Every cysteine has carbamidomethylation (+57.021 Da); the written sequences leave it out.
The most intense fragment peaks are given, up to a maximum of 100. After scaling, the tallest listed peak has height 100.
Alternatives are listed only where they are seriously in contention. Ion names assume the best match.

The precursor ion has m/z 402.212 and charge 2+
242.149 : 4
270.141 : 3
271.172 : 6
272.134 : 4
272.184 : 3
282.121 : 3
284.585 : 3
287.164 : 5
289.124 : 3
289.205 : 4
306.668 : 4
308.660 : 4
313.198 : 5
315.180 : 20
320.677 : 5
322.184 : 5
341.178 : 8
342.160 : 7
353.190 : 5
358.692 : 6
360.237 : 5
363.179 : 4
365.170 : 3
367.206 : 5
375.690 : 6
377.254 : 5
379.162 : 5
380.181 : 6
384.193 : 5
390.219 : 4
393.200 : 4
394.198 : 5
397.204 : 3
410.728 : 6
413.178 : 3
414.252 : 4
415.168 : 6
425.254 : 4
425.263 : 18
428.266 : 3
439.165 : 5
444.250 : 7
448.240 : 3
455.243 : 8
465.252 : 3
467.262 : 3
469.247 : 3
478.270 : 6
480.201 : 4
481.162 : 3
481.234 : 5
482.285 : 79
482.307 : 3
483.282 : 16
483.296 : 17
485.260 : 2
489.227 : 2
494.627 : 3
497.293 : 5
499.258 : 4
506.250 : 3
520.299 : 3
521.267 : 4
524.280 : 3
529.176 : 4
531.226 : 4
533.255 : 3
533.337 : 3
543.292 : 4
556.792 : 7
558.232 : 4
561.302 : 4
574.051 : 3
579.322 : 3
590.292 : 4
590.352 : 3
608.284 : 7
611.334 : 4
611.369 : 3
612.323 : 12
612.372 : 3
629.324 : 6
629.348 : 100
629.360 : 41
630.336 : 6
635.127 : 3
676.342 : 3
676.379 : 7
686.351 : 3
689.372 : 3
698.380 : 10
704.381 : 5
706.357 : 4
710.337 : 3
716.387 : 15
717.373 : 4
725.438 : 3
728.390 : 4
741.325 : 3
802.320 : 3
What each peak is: 306.668 y5-NH3²⁺; 315.180 y5²⁺; 358.692 y6²⁺; 379.162 b4; 425.263 y3; 455.243 internal-FGHI; 465.252 y4-NH3; 482.285 y4; 612.323 y5-NH3; 629.348 y5; 698.380 y6-H2O; 716.387 y6
Rank 1: SSFGHIR 0.95
Modified residues: none
Elemental formula: C35H54N12O10
Calculated mass: 802.4086 Da
Share of listed intensity explained: 40%
Bond coverage: 4 of 6
From protein: DNA topoisomerase 1 (topA, A0A3M7TDF8)
Stretches of unproven order: H5-R7

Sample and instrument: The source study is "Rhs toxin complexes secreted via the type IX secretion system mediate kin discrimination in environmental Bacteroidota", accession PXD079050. Species: Chryseobacterium nematophagum. Recorded for this sample: material: culture supernatant (secreted proteins); time: overnight culture; extract: TCA precipitation. Enzyme: trypsin. The spectra were recorded on timsTOF HT.